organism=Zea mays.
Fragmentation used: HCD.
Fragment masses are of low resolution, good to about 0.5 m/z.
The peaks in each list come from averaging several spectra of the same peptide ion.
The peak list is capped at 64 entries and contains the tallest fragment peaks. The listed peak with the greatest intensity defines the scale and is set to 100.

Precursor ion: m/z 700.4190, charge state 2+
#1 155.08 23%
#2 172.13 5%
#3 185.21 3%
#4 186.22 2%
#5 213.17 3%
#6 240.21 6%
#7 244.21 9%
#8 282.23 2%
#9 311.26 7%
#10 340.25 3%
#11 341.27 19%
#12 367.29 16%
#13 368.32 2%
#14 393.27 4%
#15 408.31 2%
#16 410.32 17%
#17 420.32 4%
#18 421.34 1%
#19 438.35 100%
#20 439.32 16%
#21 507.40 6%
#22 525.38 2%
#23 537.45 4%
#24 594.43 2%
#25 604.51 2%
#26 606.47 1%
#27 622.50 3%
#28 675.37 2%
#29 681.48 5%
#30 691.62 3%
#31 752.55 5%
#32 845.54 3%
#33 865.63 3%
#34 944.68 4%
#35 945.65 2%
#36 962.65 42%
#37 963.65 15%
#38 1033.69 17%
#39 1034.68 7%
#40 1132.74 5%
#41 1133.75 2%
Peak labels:
155.08 b(2)
240.21 a(3)
244.21 y(2)
341.27 y(3)
367.29 b(4)
368.32 b(4) iso1
410.32 a(5)
438.35 y(4) or b(5)
507.40 a(6)
537.45 y(5)
606.47 y(6)-H2O
681.48 y(7)
752.55 y(8)
845.54 b(10)-H2O
865.63 y(9)
962.65 y(10)
963.65 y(10) iso1
1033.69 y(11)
1034.68 y(11) iso1
1132.74 y(12)
1133.75 y(12) iso1
Top hit: PGLVAPLAGSVPPPK, probability 0.99
Modifications: none
Elemental formula: C66H110N16O17
Calculated monoisotopic mass: 1398.8235 Da
Explained intensity: 81%
Order taken from the database: P1-G2, G9-S10, V11-P12, P14-K15